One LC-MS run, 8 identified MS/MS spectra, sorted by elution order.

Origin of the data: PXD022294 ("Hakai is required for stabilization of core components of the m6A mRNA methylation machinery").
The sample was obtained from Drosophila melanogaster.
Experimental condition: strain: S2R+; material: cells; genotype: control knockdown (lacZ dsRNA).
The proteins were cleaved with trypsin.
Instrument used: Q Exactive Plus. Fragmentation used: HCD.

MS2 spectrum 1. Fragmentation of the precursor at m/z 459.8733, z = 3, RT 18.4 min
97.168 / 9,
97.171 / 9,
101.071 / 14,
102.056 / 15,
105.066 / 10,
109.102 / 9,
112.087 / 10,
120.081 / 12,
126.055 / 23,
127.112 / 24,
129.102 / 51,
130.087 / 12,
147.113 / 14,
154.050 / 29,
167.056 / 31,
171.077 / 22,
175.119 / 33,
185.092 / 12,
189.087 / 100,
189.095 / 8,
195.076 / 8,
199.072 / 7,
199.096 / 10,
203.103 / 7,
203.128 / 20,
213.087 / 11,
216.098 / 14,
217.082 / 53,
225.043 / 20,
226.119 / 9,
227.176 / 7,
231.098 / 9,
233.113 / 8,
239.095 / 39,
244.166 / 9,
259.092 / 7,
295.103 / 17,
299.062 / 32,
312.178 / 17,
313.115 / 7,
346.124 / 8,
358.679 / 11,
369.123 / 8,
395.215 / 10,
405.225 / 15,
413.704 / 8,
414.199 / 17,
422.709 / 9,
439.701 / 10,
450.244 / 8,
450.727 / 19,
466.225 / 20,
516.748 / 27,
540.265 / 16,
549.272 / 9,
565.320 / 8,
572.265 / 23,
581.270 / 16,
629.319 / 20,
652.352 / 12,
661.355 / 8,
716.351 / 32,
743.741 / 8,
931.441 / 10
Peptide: SEETSQSGIM[+15.9949]HR
Certainty: confident
PTMs: oxidation on M10
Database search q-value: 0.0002
Interpreted peaks:
101.071: imm(Q)
102.056: imm(E)
112.087: imm(R-NH3)
175.119: y1
189.087: a2
199.072: b2-H2O
217.082: b2
312.178: y2
346.124: b3
358.679: y6 2+
395.215: y3-CH4SO
413.704: y7-H2O 2+
414.199: y7-NH3 2+
422.709: y7 2+
466.225: y8 2+
516.748: y9 2+
549.272: y10-CH4SO 2+
565.320: y5-CH4SO
572.265: y10-H2O 2+
581.270: y10 2+
629.319: y5
652.352: y6-CH4SO
716.351: y6
931.441: y8

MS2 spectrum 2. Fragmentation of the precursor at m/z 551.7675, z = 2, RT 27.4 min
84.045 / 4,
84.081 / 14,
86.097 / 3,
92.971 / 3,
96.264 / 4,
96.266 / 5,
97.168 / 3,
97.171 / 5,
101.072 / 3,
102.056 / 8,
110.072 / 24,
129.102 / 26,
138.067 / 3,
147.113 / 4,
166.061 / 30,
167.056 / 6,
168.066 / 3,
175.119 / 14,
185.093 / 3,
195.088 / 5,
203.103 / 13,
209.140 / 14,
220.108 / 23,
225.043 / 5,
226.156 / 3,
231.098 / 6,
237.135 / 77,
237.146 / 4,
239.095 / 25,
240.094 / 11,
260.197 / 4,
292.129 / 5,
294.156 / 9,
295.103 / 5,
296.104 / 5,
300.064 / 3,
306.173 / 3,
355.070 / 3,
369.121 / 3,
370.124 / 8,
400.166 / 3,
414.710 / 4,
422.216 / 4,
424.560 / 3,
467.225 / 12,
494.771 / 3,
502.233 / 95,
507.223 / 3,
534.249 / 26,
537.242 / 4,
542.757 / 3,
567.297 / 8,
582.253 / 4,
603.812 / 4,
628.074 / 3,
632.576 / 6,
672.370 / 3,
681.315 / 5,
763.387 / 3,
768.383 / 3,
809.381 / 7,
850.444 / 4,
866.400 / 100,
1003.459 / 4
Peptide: VHGQVDYER
Certainty: confident
PTMs: none
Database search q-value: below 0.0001
Interpreted peaks:
84.045: imm(E-H2O)
101.072: imm(Q)
102.056: imm(E)
110.072: imm(H)
175.119: y1
195.088: int HG
209.140: a2
237.135: b2
294.156: b3
422.216: b4
467.225: y3
502.233: y8 2+
542.757: prec-H2O 2+
582.253: y4
681.315: y5
809.381: y6
866.400: y7
1003.459: y8

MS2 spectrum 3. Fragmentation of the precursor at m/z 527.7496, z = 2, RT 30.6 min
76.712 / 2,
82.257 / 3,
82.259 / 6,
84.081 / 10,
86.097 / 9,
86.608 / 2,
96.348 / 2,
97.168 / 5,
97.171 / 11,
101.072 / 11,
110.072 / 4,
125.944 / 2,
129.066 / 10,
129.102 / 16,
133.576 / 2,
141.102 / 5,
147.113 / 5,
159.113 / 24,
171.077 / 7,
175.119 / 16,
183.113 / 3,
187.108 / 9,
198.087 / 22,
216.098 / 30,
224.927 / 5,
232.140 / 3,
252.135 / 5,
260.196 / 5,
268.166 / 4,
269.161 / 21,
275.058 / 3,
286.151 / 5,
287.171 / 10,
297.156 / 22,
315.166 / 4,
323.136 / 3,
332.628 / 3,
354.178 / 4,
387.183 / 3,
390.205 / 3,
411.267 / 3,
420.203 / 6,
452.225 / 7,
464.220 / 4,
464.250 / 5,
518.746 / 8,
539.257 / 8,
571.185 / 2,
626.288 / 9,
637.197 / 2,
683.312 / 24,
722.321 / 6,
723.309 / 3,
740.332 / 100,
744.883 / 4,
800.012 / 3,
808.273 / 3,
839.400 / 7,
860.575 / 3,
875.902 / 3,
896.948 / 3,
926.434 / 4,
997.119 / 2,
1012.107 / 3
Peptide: GASVGGSSGYGR
Certainty: confident
PTMs: none
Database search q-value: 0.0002
Interpreted peaks:
101.072: a2
129.066: b2
159.113: int SV-CO
175.119: y1
187.108: int SV
198.087: b3-H2O
216.098: b3
232.140: y2
287.171: a4
297.156: b4-H2O
315.166: b4
354.178: b5-H2O
420.203: y9 2+
452.225: y4
518.746: prec-H2O 2+
539.257: y5
626.288: y6
683.312: y7
722.321: y8-H2O
723.309: y8-NH3
740.332: y8
839.400: y9
926.434: y10

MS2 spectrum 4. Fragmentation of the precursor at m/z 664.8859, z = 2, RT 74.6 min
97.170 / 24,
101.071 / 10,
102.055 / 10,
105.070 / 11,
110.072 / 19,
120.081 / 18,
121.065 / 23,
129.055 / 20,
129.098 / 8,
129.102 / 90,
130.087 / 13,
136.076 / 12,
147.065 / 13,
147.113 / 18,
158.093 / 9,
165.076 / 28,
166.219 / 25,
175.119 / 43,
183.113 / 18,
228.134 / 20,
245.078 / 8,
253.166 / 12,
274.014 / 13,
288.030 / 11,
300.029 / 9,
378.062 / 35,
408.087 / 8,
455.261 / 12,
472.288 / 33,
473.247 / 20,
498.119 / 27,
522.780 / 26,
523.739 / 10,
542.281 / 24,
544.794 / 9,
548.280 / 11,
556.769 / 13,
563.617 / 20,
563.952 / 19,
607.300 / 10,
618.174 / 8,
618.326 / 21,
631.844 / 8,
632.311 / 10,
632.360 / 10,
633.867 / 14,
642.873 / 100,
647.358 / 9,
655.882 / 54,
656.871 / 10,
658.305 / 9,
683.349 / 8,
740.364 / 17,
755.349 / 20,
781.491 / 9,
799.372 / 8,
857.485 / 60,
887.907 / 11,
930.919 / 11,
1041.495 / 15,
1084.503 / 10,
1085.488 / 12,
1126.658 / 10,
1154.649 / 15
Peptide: TTLRPLVSTNAR
Certainty: fairly confident
PTMs: none
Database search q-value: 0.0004
Interpreted peaks:
158.093: y1-NH3
175.119: y1
455.261: b4-NH3
472.288: b4
548.280: y5
647.358: y6
655.882: prec-H2O 2+
781.491: b7
857.485: y8
1126.658: y10
1154.649: b11

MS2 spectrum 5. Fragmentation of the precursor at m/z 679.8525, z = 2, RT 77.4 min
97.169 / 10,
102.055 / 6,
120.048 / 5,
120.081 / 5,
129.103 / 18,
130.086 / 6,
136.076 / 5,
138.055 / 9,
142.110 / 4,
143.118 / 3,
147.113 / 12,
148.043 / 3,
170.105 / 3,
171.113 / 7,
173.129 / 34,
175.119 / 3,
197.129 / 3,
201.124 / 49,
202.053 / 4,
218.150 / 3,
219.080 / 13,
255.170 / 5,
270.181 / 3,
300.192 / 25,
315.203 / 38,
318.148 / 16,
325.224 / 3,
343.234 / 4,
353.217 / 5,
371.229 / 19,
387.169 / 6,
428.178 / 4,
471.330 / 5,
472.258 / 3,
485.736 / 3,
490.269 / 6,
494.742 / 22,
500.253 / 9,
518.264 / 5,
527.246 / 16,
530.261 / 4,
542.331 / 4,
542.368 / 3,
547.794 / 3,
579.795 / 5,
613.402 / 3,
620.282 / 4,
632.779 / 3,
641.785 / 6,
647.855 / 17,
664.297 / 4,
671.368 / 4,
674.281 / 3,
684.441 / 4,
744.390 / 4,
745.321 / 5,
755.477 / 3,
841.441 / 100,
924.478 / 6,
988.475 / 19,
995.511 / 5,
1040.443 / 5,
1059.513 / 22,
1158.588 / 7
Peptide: SIVAM[+15.9949]PSDQVPAK
Certainty: confident
PTMs: oxidation on M5
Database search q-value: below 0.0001
Interpreted peaks:
129.103: y1-H2O
130.086: y1-NH3
143.118: int VA-CO
147.113: y1
171.113: int VA
173.129: a2
197.129: int VP
201.124: b2
218.150: y2
219.080: int AM[+15.9949]
300.192: b3
315.203: y3
318.148: int VAM[+15.9949]
343.234: a4
353.217: b4-H2O
371.229: b4
428.178: int PSDQ
485.736: y9-H2O 2+
490.269: a5
494.742: y9 2+
500.253: b5-H2O
518.264: b5
527.246: int PSDQV
530.261: y10 2+
542.331: y5
547.794: y11-CH4SO 2+
579.795: y11 2+
647.855: prec-CH4SO 2+
744.390: y7
841.441: y8
924.478: y9-CH4SO
988.475: y9
995.511: y10-CH4SO
1059.513: y10
1158.588: y11

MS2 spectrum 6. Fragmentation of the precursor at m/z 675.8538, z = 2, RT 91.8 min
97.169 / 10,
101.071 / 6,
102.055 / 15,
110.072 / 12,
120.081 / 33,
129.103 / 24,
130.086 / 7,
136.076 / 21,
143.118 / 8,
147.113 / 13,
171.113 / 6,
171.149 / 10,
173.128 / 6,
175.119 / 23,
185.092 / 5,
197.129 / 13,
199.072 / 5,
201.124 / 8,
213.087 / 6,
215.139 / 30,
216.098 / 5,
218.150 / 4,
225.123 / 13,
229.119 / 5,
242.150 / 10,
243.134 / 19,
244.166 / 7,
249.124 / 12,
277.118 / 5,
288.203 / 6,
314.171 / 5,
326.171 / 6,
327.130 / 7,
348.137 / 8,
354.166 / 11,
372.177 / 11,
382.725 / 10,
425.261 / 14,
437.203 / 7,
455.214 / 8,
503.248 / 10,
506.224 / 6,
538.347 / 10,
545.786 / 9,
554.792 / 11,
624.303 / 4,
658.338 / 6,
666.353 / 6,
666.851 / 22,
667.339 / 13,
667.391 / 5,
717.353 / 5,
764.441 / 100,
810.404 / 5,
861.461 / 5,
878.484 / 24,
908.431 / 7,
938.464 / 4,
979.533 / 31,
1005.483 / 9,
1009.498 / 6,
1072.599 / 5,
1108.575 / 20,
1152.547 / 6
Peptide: ELETNPELHIR
Certainty: confident
PTMs: none
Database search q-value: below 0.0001
Interpreted peaks:
102.055: a1
110.072: imm(H)
175.119: y1
215.139: a2
216.098: int TN
225.123: b2-H2O
243.134: b2
288.203: y2
354.166: b3-H2O
372.177: b3
382.725: y6 2+
425.261: y3
455.214: b4-H2O
538.347: y4
545.786: y9-H2O 2+
554.792: y9 2+
666.851: prec-H2O 2+
667.339: prec-NH3 2+
667.391: y5
764.441: y6
861.461: y7-NH3
878.484: y7
908.431: b8-H2O
979.533: y8
1108.575: y9

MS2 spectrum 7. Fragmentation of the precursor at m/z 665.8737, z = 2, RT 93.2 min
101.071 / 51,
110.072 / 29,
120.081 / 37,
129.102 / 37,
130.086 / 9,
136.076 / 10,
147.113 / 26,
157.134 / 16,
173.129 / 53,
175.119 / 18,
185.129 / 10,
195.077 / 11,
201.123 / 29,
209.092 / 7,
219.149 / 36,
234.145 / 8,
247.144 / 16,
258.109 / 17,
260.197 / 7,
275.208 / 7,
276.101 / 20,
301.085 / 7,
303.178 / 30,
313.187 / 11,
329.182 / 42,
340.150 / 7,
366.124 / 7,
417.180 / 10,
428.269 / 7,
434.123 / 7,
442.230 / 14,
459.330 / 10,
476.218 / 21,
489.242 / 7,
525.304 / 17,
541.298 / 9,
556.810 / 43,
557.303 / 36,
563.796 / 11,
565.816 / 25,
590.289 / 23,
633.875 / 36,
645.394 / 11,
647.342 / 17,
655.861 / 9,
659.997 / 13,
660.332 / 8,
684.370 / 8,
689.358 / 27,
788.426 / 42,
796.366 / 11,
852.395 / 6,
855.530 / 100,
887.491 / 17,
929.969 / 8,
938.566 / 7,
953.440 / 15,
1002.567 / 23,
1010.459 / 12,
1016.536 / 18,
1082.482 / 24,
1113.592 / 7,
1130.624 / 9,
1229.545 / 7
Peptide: SIQM[+15.9949]PIADALKK
Certainty: confident
PTMs: oxidation on M4
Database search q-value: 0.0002
Interpreted peaks:
101.071: imm(Q)
129.102: y1-H2O
130.086: y1-NH3
147.113: y1
173.129: a2
201.123: b2
258.109: int ADA
275.208: y2
329.182: b3
428.269: y8 2+
459.330: y4
476.218: b4
556.810: y10-H2O 2+
557.303: y10-NH3 2+
565.816: y10 2+
633.875: prec-CH4SO 2+
645.394: y6
855.530: y8
938.566: y9-CH4SO
1002.567: y9
1113.592: y10-NH3
1130.624: y10
Probably co-isolated: ALQEVVVTADQR (2+, m/z 664.86): y1 175.119, b2 185.129, y2 303.178, b3 313.187, b4 442.230, y4 489.242, b5 541.298, y5 590.289, y6 689.358, y7 788.426, y8 887.491, y9 1016.536

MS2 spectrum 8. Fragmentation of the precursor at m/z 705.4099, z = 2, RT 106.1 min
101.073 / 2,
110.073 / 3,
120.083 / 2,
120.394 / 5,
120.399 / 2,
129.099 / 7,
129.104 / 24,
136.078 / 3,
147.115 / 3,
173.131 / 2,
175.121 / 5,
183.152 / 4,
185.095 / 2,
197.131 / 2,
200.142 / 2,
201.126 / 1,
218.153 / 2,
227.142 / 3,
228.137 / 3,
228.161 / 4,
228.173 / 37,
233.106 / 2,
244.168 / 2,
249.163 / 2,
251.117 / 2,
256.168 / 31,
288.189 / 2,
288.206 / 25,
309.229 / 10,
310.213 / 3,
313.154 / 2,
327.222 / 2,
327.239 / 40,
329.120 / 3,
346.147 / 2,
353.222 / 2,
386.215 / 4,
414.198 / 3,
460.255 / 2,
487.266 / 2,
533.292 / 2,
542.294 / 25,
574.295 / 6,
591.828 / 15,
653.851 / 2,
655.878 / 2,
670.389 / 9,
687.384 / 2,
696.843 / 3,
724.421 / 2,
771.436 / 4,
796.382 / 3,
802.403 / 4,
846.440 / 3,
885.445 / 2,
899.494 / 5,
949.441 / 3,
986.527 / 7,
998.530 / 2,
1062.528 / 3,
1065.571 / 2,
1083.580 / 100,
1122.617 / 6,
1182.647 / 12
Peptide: VKVPSGATPIGDLR
Certainty: confident
PTMs: none
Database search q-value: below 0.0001
Interpreted peaks:
175.121: y1
228.173: b2
288.206: y2
309.229: b3-H2O
310.213: b3-NH3
313.154: int PSGA
327.239: b3
414.198: int PSGAT
460.255: y4
533.292: y11-H2O 2+
542.294: y11 2+
591.828: y12 2+
655.878: y13 2+
670.389: y6
771.436: y7
899.494: y9
986.527: y10
1065.571: y11-H2O
1083.580: y11
1122.617: b12
1182.647: y12